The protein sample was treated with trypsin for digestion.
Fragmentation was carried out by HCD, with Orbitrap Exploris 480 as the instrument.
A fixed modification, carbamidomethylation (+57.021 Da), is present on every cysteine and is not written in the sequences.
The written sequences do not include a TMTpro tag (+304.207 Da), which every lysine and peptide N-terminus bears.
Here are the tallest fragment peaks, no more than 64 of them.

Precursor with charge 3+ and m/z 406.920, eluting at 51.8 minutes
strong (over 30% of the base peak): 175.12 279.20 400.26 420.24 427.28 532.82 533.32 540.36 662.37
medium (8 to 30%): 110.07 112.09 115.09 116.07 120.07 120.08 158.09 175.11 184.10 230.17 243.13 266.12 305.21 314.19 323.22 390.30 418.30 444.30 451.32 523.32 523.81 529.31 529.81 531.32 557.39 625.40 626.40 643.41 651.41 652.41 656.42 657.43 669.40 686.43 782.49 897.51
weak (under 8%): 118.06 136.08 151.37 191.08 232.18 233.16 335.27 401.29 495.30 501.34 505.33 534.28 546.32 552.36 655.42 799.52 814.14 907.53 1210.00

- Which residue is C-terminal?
  R, that is, arginine.

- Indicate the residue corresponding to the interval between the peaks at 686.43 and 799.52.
  Gap of 113.09 observed, consistent with residue mass 113.08 for leucine or isoleucine (L/I).

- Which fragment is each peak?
  175.12 = y(1) +R | 444.30 = y(3) +LR | 557.39 = y(4) +I | 279.20 = y(4)^2 | 686.43 = y(5) +E | 799.52 = y(6) +I | 400.26 = y(6)^2 | 420.24 = b(1) +D | 533.32 = b(2) +I | 662.37 = b(3) +E | 158.09 = y(1)-NH3 | 314.19 = y(2)-NH3 | 427.28 = y(3)-NH3 | 540.36 = y(4)-NH3 | 669.40 = y(5)-NH3 | 782.49 = y(6)-NH3 | 505.33 = a(2) | 243.13 = internal IE | 112.09 = immonium R-NH3 | 305.21 = intact tag

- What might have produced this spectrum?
  DIEILRR
Match confidence: very high

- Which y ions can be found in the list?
  y1, y3, y4, y5 and y6.

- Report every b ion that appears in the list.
  b1, b2 and b3.

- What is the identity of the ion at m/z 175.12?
  m/z 175.12 represents y(1), namely the last residue (R), charge 1+.

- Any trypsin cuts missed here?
  n = 1; after R6.